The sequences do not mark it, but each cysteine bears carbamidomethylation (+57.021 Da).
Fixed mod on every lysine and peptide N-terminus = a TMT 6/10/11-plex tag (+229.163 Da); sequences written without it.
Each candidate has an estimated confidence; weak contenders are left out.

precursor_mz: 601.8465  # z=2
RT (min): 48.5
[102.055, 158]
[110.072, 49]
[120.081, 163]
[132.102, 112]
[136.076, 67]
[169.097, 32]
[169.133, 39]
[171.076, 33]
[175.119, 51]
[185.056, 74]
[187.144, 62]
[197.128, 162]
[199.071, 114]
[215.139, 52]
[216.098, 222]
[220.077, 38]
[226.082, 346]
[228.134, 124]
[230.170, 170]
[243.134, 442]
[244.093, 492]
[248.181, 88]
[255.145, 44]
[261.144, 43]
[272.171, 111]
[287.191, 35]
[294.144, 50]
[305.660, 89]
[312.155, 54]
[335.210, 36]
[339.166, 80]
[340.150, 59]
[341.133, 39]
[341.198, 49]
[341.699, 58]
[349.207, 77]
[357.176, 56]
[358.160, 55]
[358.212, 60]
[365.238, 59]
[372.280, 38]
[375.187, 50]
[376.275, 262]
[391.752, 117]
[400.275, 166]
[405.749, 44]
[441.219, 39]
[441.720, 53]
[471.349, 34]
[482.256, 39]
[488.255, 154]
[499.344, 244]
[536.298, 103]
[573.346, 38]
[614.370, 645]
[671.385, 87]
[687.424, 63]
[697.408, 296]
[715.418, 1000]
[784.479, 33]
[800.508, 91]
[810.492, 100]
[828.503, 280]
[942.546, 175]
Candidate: GLVDTINEL
Confidence: confident
Mods: only the fixed ones
Theoretical neutral mass: 1201.6757 Da
Mass error: +2.3 ppm
Backbone bonds with an ion: 8 of 8
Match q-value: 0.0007
Order not fixed by the main ion series: none
Marked peaks: immonium E = 102.06 | y1 = 132.10 | internal-TI-CO = 187.14 | internal-TI-H2O = 197.13 | internal-TI = 215.14 | internal-NE-CO = 216.10 | internal-NE-H2O = 226.08 | internal-IN = 228.13 | tag ion = 230.17 | y2-H2O = 243.13 | internal-NE = 244.09 | y2 = 261.14 | b1 = 287.19 | y3-H2O = 357.18 | y3-NH3 = 358.16 | a2 = 372.28 | y3 = 375.19 | b2 = 400.28 | a3 = 471.35 | b3 = 499.34 | b4 = 614.37 | a5 = 687.42 | b5-H2O = 697.41 | b5 = 715.42 | a6 = 800.51 | b6-H2O = 810.49 | b6 = 828.50 | b7 = 942.55

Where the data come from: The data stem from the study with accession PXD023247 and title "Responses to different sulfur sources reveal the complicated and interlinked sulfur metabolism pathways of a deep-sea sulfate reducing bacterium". This one is from Oceanidesulfovibrio marinus. Recorded for this sample: run type: fraction series; strain: CS1; material: cells. The proteins had been digested by trypsin. Fragmentation by HCD; spectra measured on Q Exactive Plus.